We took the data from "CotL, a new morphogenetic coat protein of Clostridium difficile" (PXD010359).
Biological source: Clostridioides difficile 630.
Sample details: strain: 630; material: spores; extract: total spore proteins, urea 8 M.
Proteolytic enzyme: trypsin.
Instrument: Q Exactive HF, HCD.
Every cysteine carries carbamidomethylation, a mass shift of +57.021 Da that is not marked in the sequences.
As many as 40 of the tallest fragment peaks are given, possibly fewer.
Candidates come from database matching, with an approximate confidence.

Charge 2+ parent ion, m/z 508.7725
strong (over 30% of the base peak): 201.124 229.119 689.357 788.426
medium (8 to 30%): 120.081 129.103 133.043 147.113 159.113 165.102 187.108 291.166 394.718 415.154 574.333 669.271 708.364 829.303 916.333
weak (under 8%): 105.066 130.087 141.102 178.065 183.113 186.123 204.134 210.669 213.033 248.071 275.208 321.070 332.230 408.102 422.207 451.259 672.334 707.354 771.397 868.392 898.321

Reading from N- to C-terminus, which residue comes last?
That is lysine (K).

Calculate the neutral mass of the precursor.
The m/z less the proton mass (1.00728), all multiplied by 2, is 1015.530 Da.

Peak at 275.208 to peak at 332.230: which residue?
The spacing comes out at 57.022. That corresponds to glycine (G), residue mass 57.021.

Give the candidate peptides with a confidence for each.
DLVDNQGKK
Est. probability: 99%

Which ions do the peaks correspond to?
y(1)-H2O (129.103), y(1)-NH3 (130.087), y(1) (147.113), int(GK) (186.123), a(2) (201.124), b(2) (229.119), y(2) (275.208), y(3) (332.230), y(7)++ (394.718), y(8)++ (451.259), y(5) (574.333), y(6)-NH3 (672.334), y(6) (689.357), y(7)-NH3 (771.397), y(7) (788.426)
Probable co-eluting peptide: VSCCSMSGK, 2+, precursor 508.20. Ions: b(2) (187.108), y(2) (204.134), y(3) (291.166), y(4) (422.207), y(6) (669.271), y(7) (829.303), y(8) (916.333)